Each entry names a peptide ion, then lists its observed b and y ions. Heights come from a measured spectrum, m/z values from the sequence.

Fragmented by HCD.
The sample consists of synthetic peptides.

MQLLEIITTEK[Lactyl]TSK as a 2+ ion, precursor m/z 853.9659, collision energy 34
1. 147.11: 89 <y1>
2. 234.14: 57 <y2>
3. 260.11: 999 <b2>
4. 335.19: 117 <y3>
5. 373.19: 557 <b3>
6. 486.27: 83 <b4>
7. 535.31: 223 <y4>
8. 615.32: 91 <b5>
9. 664.35: 131 <y5>
10. 728.40: 55 <b6>
11. 765.40: 196 <y6>
12. 866.45: 516 <y7>
13. 979.53: 471 <y8>
14. 1092.61: 418 <y9>
15. 1221.66: 487 <y10>
16. 1334.74: 292 <y11>
17. 1447.83: 200 <y12>

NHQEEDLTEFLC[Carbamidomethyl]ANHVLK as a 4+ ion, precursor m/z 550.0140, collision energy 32
1. 147.11: 670 <y1>
2. 248.67: 88 <y4^2+>
3. 252.11: 579 <b2>
4. 260.20: 251 <y2>
5. 359.27: 134 <y3>
6. 377.14: 67 <b6^2+>
7. 380.17: 249 <b3>
8. 421.22: 112 <y7^2+>
9. 477.76: 223 <y8^2+>
10. 496.32: 116 <y4>
11. 509.21: 405 <b4>
12. 610.37: 167 <y5>
13. 615.82: 140 <y10^2+>
14. 622.26: 5 <b10^2+>
15. 638.25: 164 <b5>
16. 666.34: 224 <y11^2+>
17. 681.40: 140 <y6>
18. 684.31: 22 <b17^3+>
19. 722.88: 28 <y12^2+>
20. 753.28: 834 <b6>
21. 780.40: 61 <y13^2+>
22. 841.43: 999 <y7>
23. 866.36: 80 <b7>
24. 954.52: 272 <y8>
25. 967.41: 9 <b8>
26. 1096.45: 72 <b9>
27. 1101.59: 195 <y9>
28. 1230.63: 31 <y10>

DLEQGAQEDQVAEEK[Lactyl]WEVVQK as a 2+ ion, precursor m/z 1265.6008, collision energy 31
1. 147.11: 181 <y1>
2. 229.12: 385 <b2>
3. 275.17: 519 <y2>
4. 358.16: 282 <b3>
5. 374.24: 999 <y3>
6. 473.31: 523 <y4>
7. 486.22: 287 <b4>
8. 543.24: 321 <b5>
9. 602.35: 496 <y5>
10. 614.28: 320 <b6>
11. 742.34: 151 <b7>
12. 788.43: 539 <y6>
13. 871.38: 202 <b8>
14. 894.94: 4 <y14^2+>
15. 958.97: 45 <y15^2+>
16. 986.41: 106 <b9>
17. 988.55: 243 <y7>
18. 1087.02: 90 <y18^2+>
19. 1114.46: 106 <b10>
20. 1117.59: 259 <y8>
21. 1151.55: 18 <y19^2+>
22. 1192.55: 40 <b20^2+>
23. 1208.09: 8 <y20^2+>
24. 1213.53: 137 <b11>
25. 1246.63: 379 <y9>
26. 1284.57: 20 <b12>
27. 1317.67: 785 <y10>
28. 1413.61: 30 <b13>
29. 1416.74: 252 <y11>
30. 1542.66: 31 <b14>
31. 1544.80: 41 <y12>
32. 1659.82: 276 <y13>
33. 1788.86: 145 <y14>
34. 1916.92: 95 <y15>
35. 1987.96: 8 <y16>

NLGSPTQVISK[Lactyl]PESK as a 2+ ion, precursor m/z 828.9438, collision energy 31
1. 147.11: 744 <y1>
2. 228.13: 999 <b2>
3. 234.14: 251 <y2>
4. 285.16: 336 <b3>
5. 372.19: 201 <b4>
6. 460.24: 505 <y4>
7. 570.29: 36 <b6>
8. 599.33: 70 <b11^2+>
9. 643.35: 110 <y11^2+>
10. 660.36: 293 <y5>
11. 698.35: 150 <b7>
12. 747.39: 410 <y6>
13. 860.47: 472 <y7>
14. 959.54: 480 <y8>
15. 1087.60: 29 <y9>
16. 1188.65: 24 <y10>
17. 1285.70: 273 <y11>
18. 1372.73: 39 <y12>

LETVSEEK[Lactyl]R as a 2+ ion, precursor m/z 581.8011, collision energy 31
1. 175.12: 999 <y1>
2. 243.13: 234 <b2>
3. 344.18: 112 <b3>
4. 360.68: 10 <y5^2+>
5. 375.24: 57 <y2>
6. 504.28: 64 <y3>
7. 633.32: 25 <y4>
8. 720.35: 326 <y5>
9. 819.42: 91 <y6>
10. 920.47: 245 <y7>
11. 1049.51: 24 <y8>

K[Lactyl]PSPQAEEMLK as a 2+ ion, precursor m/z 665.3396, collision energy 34
1. 147.11: 492 <y1>
2. 260.20: 205 <y2>
3. 298.18: 559 <b2>
4. 385.21: 653 <b3>
5. 391.24: 222 <y3>
6. 473.24: 520 <y8^2+>
7. 516.76: 192 <y9^2+>
8. 520.28: 144 <y4>
9. 565.28: 183 <y10^2+>
10. 610.32: 50 <b5>
11. 649.32: 114 <y5>
12. 681.36: 55 <b6>
13. 720.36: 323 <y6>
14. 810.40: 111 <b7>
15. 848.42: 155 <y7>
16. 939.44: 217 <b8>
17. 945.47: 999 <y8>
18. 1032.50: 690 <y9>
19. 1070.48: 127 <b9>
20. 1129.56: 823 <y10>